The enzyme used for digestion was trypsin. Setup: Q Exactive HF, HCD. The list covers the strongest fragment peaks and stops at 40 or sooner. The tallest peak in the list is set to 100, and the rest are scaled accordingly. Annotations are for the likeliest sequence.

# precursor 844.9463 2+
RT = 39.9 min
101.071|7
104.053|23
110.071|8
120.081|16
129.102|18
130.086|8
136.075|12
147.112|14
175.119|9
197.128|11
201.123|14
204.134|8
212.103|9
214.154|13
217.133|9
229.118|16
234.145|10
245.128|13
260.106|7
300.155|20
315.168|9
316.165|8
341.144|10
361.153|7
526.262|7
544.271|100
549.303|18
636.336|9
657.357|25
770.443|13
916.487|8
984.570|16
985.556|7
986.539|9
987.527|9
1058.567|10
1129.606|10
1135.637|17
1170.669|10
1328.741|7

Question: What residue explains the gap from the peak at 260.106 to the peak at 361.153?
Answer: The gap comes to 101.047. The residue that fits is threonine (T), residue mass 101.048.

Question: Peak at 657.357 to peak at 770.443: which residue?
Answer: The observed gap, 113.086, agrees with the residue mass of leucine or isoleucine (L/I), 113.084.

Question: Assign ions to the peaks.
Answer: 147.112 is y1 | 204.134 is y2 | 544.271 is y5 | 657.357 is y6 | 770.443 is y7 | 984.570 is y9 | 1170.669 is y11 | 1328.741 is y13 | 260.106 is b3 | 361.153 is b4 | 129.102 is y1-H2O | 130.086 is y1-NH3 | 315.168 is y3-H2O | 526.262 is y5-H2O | 101.071 is a2 | 201.123 is internal VT | 212.103 is internal PN | 341.144 is internal PNE | 104.053 is imm M

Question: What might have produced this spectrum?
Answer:
  AGMTGTSVTLLLPNEGK (confidence 0.99)

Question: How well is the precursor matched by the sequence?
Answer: Referenced to the computed m/z of 844.9480, the error is -2.0 ppm.

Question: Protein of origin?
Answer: RNA helicase (PCOR1329_LOCUS23537, A0ABN9RTA6, Prorocentrum cordatum), residues 452 to 468.

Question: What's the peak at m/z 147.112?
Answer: Assignment for m/z 147.112: y1, i.e. the last residue (K), charge 1+.

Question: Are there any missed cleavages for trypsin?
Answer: Missed cleavages: none.